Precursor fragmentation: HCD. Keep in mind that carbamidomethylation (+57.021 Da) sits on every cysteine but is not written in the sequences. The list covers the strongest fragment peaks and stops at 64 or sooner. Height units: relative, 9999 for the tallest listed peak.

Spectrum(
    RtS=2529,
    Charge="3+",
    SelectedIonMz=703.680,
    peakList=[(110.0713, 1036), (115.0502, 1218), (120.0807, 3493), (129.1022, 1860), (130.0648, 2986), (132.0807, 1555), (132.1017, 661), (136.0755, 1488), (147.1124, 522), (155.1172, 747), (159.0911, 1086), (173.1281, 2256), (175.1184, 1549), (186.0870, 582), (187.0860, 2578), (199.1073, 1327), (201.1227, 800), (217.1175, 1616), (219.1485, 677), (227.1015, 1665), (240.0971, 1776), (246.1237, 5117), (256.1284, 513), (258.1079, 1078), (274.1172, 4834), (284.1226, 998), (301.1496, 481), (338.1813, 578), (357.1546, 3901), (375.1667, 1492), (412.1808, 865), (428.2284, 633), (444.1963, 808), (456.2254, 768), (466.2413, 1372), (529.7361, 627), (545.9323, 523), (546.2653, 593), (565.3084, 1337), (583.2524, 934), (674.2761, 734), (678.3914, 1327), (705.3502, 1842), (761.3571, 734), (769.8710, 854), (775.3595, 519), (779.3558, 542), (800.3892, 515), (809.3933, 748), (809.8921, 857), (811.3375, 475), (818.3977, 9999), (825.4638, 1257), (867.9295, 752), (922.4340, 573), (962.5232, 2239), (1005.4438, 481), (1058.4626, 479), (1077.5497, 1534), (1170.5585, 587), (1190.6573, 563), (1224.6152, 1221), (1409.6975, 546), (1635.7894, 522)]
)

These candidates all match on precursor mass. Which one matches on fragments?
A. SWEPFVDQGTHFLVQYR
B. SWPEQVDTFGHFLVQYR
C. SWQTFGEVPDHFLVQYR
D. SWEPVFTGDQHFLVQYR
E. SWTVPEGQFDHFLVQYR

Option: E; peptide: SWTVPEGQFDHFLVQYR. b and y ions matched to peaks: 8 for A, 8 for B, 9 for C, 8 for D and 17 for E.

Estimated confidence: 99%
Assignments: 818.40 (y13++), 246.12 (a2+), 274.12 (b2+), 357.15 (b3-H2O+), 120.08 (imm(F)), 173.13 (TV-CO internal), 962.52 (y7+), 705.35 (y11++), 227.10 (PE internal), 175.12 (y1+), 1077.55 (y8+), 375.17 (b3+), 136.08 (imm(Y)), 466.24 (y3+), 565.31 (y4+), 199.11 (PE-CO internal), 678.39 (y5+), 825.46 (y6+), 1224.62 (y9+), 159.09 (imm(W)), 110.07 (imm(H)), 284.12 (PEG internal), 412.18 (PEGQ internal), 809.89 (y13-NH3++), 769.87 (y12++), 201.12 (TV internal), 456.23 (b4-H2O+), 867.93 (y14++), 809.39 (y13-H2O++), 674.28 (PEGQFD internal), 761.36 (y12-NH3++), 186.09 (GQ internal), 338.18 (y2+), 1409.70 (y11+), 1635.79 (y13+)